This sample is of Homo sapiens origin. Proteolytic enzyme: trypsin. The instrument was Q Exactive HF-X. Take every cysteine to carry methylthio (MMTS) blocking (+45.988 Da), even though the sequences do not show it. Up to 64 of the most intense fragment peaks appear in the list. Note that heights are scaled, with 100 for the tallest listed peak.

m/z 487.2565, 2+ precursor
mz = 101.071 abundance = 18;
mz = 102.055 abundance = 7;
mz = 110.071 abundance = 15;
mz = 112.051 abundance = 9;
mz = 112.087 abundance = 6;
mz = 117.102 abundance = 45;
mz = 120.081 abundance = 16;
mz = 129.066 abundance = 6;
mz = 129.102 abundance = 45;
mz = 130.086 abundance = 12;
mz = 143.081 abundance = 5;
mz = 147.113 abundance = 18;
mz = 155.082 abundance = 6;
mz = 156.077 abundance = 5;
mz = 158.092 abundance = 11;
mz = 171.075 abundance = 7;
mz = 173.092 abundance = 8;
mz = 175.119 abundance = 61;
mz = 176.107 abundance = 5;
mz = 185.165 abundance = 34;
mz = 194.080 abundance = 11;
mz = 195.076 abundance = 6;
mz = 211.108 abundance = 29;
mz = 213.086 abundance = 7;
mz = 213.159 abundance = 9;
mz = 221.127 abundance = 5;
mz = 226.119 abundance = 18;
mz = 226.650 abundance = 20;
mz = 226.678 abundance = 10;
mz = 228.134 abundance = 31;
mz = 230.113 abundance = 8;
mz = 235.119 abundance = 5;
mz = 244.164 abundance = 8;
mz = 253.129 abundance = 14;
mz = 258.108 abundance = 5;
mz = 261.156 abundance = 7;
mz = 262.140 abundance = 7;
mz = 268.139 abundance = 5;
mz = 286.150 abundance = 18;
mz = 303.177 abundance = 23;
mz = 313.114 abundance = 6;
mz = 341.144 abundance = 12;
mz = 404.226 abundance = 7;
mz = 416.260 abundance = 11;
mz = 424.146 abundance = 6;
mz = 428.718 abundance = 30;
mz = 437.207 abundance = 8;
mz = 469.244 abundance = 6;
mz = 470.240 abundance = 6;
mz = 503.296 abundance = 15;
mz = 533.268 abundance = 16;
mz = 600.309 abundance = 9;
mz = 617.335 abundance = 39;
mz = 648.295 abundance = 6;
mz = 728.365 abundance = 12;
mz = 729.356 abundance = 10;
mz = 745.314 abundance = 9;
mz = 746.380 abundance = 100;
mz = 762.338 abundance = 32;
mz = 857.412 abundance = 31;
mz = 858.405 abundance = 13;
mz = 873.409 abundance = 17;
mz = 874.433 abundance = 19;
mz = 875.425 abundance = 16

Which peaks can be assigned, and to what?
746.38 is y6 | 175.12 is y1 | 617.34 is y5 | 228.13 is b2 | 857.41 is y7-NH3 | 428.72 is y7-H2O++ | 211.11 is b2-NH3 | 303.18 is y2 | 874.43 is y7 | 286.15 is y2-NH3 | 101.07 is imm(Q) | 503.30 is y4 | 728.37 is y6-H2O | 158.09 is y1-NH3 | 416.26 is y3 | 729.36 is y6-NH3 | 600.31 is y5-NH3 | 230.11 is internal QE-CO | 102.06 is imm(E) | 112.09 is imm(R-NH3) | 258.11 is internal QE

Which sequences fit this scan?
VQENSIQR
Assignment confidence: 0.99
Could also be: none found

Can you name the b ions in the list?
b2.

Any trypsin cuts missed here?
None were missed.